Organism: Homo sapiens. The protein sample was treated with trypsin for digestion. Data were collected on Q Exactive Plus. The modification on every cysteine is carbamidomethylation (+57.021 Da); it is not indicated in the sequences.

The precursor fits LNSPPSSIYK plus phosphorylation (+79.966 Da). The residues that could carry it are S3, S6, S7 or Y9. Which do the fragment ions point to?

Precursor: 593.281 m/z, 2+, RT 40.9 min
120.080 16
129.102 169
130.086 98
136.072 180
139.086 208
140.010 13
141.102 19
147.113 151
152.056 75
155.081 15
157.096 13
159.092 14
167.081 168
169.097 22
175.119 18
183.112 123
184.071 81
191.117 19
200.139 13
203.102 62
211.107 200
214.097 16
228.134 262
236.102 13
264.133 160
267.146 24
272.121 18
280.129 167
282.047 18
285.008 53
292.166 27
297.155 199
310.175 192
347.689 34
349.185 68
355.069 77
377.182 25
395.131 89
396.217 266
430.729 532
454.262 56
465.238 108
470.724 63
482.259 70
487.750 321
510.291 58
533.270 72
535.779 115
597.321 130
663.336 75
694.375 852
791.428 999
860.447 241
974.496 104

Localized to S3: LNS(ph)PPSSIYK. y7(2+) at 396.217, y6 at 694.375 and y7 at 791.428 will fit S3 but will not fit S6. y7(2+) at 396.217, y6 at 694.375 and y7 at 791.428 will fit S3 but will not fit S7. Supporting ion data: y7(2+) at 396.217, y6 at 694.375 and y7 at 791.428. Fit: S3, not Y9.

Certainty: 0.99
Fragment annotation: 129.102 -> y1-H2O; 130.086 -> y1-NH3; 147.113 -> y1; 200.139 -> a2; 211.107 -> b2-NH3; 228.134 -> b2; 272.121 -> internal PSS; 282.047 -> internal NS(ph); 292.166 -> y2-H2O; 297.155 -> b3-H3PO4; 310.175 -> y2; 347.689 -> y6(2+); 395.131 -> b3; 396.217 -> y7(2+); 430.729 -> y8-H3PO4(2+); 482.259 -> internal PPSSI; 487.750 -> y9-H3PO4(2+); 510.291 -> y4; 597.321 -> y5; 694.375 -> y6; 791.428 -> y7; 860.447 -> y8-H3PO4; 974.496 -> y9-H3PO4